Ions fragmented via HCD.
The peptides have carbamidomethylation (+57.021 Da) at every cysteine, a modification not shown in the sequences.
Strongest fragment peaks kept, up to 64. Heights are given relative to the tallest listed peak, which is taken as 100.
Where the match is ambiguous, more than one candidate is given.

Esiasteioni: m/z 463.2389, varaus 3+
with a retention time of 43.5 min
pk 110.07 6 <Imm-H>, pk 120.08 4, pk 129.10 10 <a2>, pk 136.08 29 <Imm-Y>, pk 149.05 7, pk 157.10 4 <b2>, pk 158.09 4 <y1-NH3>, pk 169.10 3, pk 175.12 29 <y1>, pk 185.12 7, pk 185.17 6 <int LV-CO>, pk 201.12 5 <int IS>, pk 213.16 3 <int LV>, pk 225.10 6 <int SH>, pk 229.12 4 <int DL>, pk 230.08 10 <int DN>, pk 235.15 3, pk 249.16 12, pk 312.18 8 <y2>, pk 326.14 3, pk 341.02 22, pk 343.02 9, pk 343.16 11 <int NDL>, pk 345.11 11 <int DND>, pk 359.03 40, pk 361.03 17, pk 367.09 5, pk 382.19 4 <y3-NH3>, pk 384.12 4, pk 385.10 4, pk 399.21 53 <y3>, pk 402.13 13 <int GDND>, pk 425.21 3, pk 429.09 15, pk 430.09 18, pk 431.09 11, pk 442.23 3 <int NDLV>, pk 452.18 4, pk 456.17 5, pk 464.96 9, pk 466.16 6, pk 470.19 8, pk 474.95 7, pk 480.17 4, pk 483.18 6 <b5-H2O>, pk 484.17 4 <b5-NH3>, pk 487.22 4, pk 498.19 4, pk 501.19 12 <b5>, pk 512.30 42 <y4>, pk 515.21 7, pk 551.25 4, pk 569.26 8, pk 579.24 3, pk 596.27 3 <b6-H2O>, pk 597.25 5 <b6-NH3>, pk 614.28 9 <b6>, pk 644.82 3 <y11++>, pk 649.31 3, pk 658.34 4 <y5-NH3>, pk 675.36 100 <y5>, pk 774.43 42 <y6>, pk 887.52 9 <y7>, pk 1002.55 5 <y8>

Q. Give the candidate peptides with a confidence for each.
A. VGDNDLVYISHR
Confidence: confident
Other contenders: none